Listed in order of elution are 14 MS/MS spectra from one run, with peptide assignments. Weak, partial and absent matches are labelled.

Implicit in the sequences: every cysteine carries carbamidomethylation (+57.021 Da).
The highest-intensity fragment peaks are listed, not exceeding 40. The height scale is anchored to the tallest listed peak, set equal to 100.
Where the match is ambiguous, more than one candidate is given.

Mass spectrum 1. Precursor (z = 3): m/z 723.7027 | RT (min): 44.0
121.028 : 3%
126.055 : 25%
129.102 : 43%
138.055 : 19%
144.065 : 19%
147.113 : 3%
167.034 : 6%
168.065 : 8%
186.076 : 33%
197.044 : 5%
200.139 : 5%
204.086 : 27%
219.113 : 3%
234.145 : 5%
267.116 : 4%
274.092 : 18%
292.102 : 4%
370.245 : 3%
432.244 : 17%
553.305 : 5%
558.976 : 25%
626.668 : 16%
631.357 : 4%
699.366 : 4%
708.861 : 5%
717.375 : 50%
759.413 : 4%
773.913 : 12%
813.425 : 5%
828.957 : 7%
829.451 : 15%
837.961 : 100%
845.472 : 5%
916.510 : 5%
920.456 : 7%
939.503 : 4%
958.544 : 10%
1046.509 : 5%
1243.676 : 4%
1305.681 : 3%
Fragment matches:
129.102	y1-H2O
138.055	HexNAc fragment
144.065	HexNAc fragment
147.113	y1
168.065	HexNAc-2H2O
186.076	HexNAc-H2O
200.139	int. AK
204.086	HexNAc
234.145	y2
274.092	NeuAc-H2O
292.102	NeuAc
370.245	b3
432.244	y4
558.976	Y0^3
626.668	Y1^3
631.357	b5
699.366	y7-H2O
708.861	y13-NH3^2
717.375	y7
759.413	b6
773.913	y14^2
813.425	b7-NH3
837.961	Y0^2
845.472	y8
916.510	y9
939.503	Y1^2
958.544	b8
1243.676	b11
1305.681	y12
Leading candidate: KLQNFQAKPSTPTSK with O-linked sugar of composition HexNAc1NeuAc1 (+494.175 Da); the site is not settled, 90%
Neutral mass: 2168.086 Da

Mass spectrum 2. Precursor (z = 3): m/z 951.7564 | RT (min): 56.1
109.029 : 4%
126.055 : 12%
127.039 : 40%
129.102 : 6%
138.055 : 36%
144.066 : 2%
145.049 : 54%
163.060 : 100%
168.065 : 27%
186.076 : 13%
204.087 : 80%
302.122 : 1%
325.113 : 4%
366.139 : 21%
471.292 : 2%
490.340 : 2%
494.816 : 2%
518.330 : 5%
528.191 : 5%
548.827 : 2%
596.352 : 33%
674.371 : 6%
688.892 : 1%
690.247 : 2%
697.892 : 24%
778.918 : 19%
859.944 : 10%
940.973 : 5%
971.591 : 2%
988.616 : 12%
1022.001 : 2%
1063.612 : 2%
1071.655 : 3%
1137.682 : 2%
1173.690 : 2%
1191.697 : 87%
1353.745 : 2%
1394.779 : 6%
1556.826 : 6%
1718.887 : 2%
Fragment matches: no assignments
Leading candidate: unassigned
Neutral mass: 2852.247 Da

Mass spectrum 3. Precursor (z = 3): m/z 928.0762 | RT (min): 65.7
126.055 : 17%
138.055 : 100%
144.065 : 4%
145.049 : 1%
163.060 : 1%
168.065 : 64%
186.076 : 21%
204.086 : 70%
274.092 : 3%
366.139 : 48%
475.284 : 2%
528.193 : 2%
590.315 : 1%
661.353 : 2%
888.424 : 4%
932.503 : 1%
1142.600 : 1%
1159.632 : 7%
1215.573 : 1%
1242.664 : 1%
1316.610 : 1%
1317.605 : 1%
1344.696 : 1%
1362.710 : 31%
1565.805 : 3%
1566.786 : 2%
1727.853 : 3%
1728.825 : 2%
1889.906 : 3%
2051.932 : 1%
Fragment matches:
138.055	HexNAc fragment
144.065	HexNAc fragment
168.065	HexNAc-2H2O
186.076	HexNAc-H2O
204.086	HexNAc
366.139	HexHexNAc
475.284	y4
528.193	Hex2HexNAc
590.315	y5
661.353	y6
932.503	y9
1159.632	Y0
1362.710	Y1
1565.805	Y2
1727.853	Y3
1889.906	Y4
2051.932	Y5
Leading candidate: LN(HexNAc4Hex5)ASIADLQSK, 90%
PTMs: an N-glycan of composition HexNAc4Hex5 on N2
Calculated mass: 2781.2061 Da
Explained intensity: 91%
Neutral mass: 2781.207 Da
Stretches of unproven order: L1-N2, A3-I5, L8-K11

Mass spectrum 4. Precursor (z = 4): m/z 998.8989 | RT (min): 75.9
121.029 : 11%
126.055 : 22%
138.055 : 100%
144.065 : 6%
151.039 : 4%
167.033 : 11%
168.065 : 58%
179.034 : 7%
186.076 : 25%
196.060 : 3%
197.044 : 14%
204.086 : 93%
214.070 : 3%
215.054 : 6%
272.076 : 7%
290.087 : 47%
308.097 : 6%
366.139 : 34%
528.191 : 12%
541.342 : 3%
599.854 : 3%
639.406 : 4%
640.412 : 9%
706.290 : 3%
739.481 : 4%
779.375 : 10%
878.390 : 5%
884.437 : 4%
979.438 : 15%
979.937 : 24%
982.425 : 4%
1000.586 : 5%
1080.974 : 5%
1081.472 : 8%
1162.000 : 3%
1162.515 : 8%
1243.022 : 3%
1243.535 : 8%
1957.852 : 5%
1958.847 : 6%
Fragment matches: no assignments
Leading candidate: unidentified
Neutral mass: 3991.566 Da

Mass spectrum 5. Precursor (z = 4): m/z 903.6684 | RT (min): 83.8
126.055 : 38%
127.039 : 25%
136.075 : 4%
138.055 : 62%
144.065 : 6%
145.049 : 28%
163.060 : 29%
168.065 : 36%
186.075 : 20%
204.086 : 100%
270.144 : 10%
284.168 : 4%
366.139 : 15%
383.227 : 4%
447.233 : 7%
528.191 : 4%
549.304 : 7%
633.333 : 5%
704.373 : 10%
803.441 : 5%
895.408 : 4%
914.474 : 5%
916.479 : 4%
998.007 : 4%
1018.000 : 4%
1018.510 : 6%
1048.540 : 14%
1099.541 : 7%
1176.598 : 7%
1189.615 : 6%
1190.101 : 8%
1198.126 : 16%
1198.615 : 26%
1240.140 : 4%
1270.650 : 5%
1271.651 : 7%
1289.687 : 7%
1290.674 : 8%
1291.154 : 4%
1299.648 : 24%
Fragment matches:
136.075	imm. Y
138.055	HexNAc fragment
144.065	HexNAc fragment
168.065	HexNAc-2H2O
186.075	HexNAc-H2O
204.086	HexNAc
270.144	b3-H2O
284.168	y2
366.139	HexHexNAc
383.227	b4-H2O
447.233	y3
528.191	Hex2HexNAc
633.333	y5
704.373	y6
803.441	y7
916.479	y18^2
998.007	y19^2
1048.540	y10
1176.598	y11
1198.126	Y0^2
1289.687	y12
1299.648	Y1^2
Leading candidate: VSTLYANNGSVLQGSTVASVYHK, glycosylated (about 1216 Da of glycan, composition uncertain), 90%
Neutral mass: 3610.644 Da

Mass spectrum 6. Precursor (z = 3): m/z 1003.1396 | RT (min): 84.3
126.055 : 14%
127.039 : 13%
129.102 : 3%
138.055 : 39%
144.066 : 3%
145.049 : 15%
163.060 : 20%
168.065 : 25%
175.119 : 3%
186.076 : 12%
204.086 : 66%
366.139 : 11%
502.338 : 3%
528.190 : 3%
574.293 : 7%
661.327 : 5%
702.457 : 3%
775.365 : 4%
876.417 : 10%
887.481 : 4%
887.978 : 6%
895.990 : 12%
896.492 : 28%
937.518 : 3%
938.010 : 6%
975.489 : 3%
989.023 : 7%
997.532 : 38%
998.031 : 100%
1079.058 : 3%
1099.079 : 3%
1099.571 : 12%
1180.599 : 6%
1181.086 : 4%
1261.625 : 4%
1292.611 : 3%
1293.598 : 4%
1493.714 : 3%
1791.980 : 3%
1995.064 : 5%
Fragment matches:
138.055	HexNAc fragment
144.066	HexNAc fragment
168.065	HexNAc-2H2O
175.119	y1
186.076	HexNAc-H2O
204.086	HexNAc
366.139	HexHexNAc
502.338	b4
528.190	Hex2HexNAc
574.293	y5
661.327	y6
702.457	b6
775.365	y7
876.417	y8
895.990	Y0^2
975.489	y9
997.532	Y1^2
1099.079	Y2^2
Leading candidate: KLFLSIN(HexNAc2Hex5)VTNSPSSQR, 90%
PTMs: an N-glycan of composition HexNAc2Hex5 on N7
Calculated mass: 3006.3915 Da
Explained intensity: 48%
Neutral mass: 3006.397 Da
Stretches of unproven order: K1-L4, S5-I6, P12-Q15

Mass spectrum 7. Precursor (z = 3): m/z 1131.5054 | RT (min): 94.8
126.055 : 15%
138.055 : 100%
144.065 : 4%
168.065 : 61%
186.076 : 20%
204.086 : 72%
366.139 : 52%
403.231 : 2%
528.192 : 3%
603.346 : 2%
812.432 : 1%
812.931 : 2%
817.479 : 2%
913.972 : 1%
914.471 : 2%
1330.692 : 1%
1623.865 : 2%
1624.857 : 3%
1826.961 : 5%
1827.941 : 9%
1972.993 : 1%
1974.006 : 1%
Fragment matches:
138.055	HexNAc fragment
144.065	HexNAc fragment
168.065	HexNAc-2H2O
186.076	HexNAc-H2O
204.086	HexNAc
366.139	HexHexNAc
403.231	y4
528.192	Hex2HexNAc
603.346	y6
812.432	Y0^2
812.931	Y0^2 iso1
817.479	y8
913.972	Y1^2
914.471	Y1^2 iso1
1623.865	Y0
1624.857	Y0 iso1
1826.961	Y1
1972.993	Y1+Fuc
1974.006	Y1+Fuc iso1
Leading candidate: LSLSEN(HexNAc4Hex5Fuc1)YTLSIANAK, 90%
PTMs: an N-glycan of composition HexNAc4Hex5Fuc1 on N6
Calculated mass: 3391.4911 Da
Explained intensity: 93%
Neutral mass: 3391.494 Da
Stretches of unproven order: L1-Y7, T8-L9, S10-I11, A12-K15

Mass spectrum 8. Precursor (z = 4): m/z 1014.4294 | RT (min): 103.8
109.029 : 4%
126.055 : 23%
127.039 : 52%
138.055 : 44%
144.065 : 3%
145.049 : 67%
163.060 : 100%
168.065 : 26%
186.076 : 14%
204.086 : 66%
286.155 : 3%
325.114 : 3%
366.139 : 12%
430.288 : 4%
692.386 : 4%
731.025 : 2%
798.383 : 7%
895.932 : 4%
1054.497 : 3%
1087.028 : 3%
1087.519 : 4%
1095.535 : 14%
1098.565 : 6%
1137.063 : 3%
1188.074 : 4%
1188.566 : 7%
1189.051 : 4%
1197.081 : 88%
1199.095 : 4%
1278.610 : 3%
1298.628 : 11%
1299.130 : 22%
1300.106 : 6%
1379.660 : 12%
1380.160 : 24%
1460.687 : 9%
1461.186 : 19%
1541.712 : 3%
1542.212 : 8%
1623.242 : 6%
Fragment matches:
138.055	HexNAc fragment
144.065	HexNAc fragment
168.065	HexNAc-2H2O
186.076	HexNAc-H2O
204.086	HexNAc
286.155	b2
366.139	HexHexNAc
430.288	y3
692.386	y5
798.383	Y1^3
895.932	y14^2
1095.535	Y0^2
1098.565	y8
1197.081	Y1^2
1298.628	Y2^2
1299.130	Y2^2 iso1
1379.660	Y3^2
1380.160	Y3^2 iso1
1460.687	Y4^2
1461.186	Y4^2 iso1
1541.712	Y5^2
1542.212	Y5^2 iso1
Leading candidate: VWN(HexNAc2Hex9)STFIEDYKDFDRVR, 90%
PTMs: an N-glycan of composition HexNAc2Hex9 on N3
Calculated mass: 4053.6883 Da
Explained intensity: 57%
Neutral mass: 4053.688 Da
Stretches of unproven order: V1-W2, S4-D9, Y10-D12, F13-D14, R15-R17

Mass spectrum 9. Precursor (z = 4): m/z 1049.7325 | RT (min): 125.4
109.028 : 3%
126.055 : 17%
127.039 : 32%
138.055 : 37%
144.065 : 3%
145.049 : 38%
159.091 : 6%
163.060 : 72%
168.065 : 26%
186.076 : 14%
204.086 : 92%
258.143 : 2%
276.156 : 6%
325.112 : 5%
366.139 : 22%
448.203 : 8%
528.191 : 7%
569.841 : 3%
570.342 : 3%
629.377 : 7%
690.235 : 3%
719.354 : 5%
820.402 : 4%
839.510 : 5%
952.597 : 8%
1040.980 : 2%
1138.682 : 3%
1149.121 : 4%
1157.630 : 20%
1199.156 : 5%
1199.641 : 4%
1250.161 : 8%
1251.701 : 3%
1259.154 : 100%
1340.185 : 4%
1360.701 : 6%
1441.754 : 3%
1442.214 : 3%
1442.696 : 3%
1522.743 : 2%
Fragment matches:
138.055	HexNAc fragment
144.065	HexNAc fragment
159.091	imm. W
168.065	HexNAc-2H2O
186.076	HexNAc-H2O
204.086	HexNAc
258.143	y2-H2O
276.156	y2
366.139	HexHexNAc
448.203	y4
528.191	Hex2HexNAc
569.841	b9^2
570.342	b9^2 iso1
629.377	b5
719.354	y7
820.402	y8
839.510	b7
952.597	b8
1138.682	b9
1157.630	Y0^2
1259.154	Y1^2
1360.701	Y2^2
1522.743	Y4^2
Leading candidate: RPYIVPILWLNETGTIGDEK, glycosylated (about 1882 Da of glycan, composition uncertain), 90%
Neutral mass: 4194.901 Da

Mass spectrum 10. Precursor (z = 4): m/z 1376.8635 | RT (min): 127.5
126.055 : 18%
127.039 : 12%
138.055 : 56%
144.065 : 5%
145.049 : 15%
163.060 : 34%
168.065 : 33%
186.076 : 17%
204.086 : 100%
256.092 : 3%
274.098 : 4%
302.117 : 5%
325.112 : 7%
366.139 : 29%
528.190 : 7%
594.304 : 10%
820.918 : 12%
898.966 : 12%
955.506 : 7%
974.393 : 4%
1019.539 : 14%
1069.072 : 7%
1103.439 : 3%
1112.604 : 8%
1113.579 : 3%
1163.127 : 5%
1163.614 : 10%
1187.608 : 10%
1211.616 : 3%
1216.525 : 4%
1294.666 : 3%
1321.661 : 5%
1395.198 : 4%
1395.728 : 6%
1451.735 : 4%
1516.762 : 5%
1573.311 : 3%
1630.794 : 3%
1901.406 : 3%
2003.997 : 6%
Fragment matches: no assignments
Leading candidate: not identified
Neutral mass: 5503.425 Da

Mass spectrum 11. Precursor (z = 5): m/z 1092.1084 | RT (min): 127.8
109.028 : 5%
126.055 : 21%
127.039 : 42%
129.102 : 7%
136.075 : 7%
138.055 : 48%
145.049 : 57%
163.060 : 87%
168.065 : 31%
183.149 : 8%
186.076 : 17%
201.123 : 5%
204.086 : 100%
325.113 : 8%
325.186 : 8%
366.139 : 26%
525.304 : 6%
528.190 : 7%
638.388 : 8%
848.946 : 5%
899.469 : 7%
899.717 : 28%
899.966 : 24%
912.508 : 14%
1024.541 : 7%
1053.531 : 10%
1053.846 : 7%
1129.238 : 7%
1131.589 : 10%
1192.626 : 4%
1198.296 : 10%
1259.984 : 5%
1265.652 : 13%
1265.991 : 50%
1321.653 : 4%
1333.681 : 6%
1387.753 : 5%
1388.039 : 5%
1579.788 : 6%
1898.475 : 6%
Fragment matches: no assignments
Leading candidate: no reliable match
Neutral mass: 5455.506 Da

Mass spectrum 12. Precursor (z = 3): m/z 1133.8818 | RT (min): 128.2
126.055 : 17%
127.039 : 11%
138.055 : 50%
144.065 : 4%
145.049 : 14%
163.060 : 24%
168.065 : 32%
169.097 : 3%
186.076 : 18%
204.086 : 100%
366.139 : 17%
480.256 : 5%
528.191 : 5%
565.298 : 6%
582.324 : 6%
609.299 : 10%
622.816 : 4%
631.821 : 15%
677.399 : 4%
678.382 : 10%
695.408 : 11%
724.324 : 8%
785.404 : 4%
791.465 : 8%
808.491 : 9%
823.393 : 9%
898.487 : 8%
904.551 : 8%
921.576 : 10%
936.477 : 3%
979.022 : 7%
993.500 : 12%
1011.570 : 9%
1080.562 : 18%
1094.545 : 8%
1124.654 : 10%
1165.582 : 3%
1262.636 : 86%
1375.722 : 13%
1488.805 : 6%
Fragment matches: no assignments
Leading candidate: no peptide assigned
Neutral mass: 3398.624 Da

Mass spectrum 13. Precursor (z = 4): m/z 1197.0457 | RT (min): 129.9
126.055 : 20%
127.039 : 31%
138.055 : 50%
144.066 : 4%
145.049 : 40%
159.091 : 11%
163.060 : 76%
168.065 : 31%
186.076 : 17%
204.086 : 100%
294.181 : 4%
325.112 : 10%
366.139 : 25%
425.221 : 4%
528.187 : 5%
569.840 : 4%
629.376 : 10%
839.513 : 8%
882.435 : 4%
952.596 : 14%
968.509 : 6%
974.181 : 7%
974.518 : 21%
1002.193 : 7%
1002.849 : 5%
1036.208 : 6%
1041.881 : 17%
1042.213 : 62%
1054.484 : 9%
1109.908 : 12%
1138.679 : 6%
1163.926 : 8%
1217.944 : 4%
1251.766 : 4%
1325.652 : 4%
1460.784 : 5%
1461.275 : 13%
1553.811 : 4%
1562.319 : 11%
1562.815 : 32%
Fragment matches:
138.055	HexNAc fragment
144.066	HexNAc fragment
159.091	imm. W
168.065	HexNAc-2H2O
186.076	HexNAc-H2O
204.086	HexNAc
294.181	y2
366.139	HexHexNAc
425.221	y3
528.187	Hex2HexNAc
569.840	b9^2
629.376	b5
839.513	b7
882.435	y7
952.596	b8
974.181	Y0^3
974.518	Y0^3 iso1
1041.881	Y1^3
1054.484	y9
1138.679	b9
1251.766	b10
Leading candidate: RPYIVPILWLN(HexNAc2Hex9)ETGTIGDEKAEMFK, 90%
PTMs: an N-glycan of composition HexNAc2Hex9 on N11
Calculated mass: 4784.1546 Da
Explained intensity: 50%
Neutral mass: 4784.154 Da
Stretches of unproven order: R1-V5, P6-I7, N11-I16, G17-D18, E19-E22, F24-K25

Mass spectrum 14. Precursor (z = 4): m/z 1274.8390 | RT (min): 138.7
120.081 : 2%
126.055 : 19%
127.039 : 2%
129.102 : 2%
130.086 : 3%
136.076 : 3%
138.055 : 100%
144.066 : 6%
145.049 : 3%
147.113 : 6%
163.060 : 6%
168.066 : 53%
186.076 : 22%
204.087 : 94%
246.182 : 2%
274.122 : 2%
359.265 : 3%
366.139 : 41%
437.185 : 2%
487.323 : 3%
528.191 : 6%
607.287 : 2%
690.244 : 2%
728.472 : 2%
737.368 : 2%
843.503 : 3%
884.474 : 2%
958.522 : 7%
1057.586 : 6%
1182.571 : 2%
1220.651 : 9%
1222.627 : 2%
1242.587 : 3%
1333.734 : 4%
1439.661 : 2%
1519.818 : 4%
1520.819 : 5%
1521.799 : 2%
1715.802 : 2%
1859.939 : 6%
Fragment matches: no assignments
Leading candidate: none found
Neutral mass: 5095.327 Da

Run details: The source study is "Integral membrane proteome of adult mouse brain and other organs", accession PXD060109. This sample is of Mus musculus origin. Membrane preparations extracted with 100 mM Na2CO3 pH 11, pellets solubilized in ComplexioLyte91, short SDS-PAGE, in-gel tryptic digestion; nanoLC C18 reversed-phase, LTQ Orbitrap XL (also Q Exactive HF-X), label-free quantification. Sample conditions: genotype: wild type; material: lung; extract: integral membrane fraction (carbonate-extracted); time: adult. Peptides were produced with trypsin as the protease.